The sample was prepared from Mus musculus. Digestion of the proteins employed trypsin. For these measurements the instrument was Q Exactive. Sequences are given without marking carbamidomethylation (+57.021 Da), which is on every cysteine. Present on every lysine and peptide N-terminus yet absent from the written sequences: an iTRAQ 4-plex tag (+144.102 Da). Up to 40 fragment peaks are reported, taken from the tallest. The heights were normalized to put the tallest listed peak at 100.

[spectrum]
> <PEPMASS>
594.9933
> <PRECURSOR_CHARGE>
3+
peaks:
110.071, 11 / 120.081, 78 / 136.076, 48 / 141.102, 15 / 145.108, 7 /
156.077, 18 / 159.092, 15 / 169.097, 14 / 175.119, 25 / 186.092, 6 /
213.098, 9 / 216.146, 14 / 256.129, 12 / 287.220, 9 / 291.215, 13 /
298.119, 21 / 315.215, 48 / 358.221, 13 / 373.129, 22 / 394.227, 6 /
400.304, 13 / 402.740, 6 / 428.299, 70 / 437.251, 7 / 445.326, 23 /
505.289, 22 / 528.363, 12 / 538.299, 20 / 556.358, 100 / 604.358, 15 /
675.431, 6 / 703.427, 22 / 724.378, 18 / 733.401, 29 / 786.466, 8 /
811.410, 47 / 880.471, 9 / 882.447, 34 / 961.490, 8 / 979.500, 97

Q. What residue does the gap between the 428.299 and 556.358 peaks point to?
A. The gap is 128.059, which matches glutamine (Q), residue mass 128.059.

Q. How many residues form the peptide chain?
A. 14 residues.

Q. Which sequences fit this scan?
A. {"AVLQFTPASWTYVR": "near certain"}

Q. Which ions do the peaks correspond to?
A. 120.081 is immonium F, 136.076 is immonium Y, 141.102 is internal PA-28, 145.108 is whole tag, 159.092 is immonium W, 169.097 is internal PA, 175.119 is y1, 216.146 is b1, 256.129 is internal PAS, 287.220 is a2, 315.215 is b2, 400.304 is a3, 428.299 is b3, 437.251 is y3, 528.363 is a4, 538.299 is y4, 556.358 is b4, 675.431 is a5, 703.427 is b5, 724.378 is y5, 786.466 is b6-18, 811.410 is y6, 882.447 is y7, 961.490 is y8-18, 979.500 is y8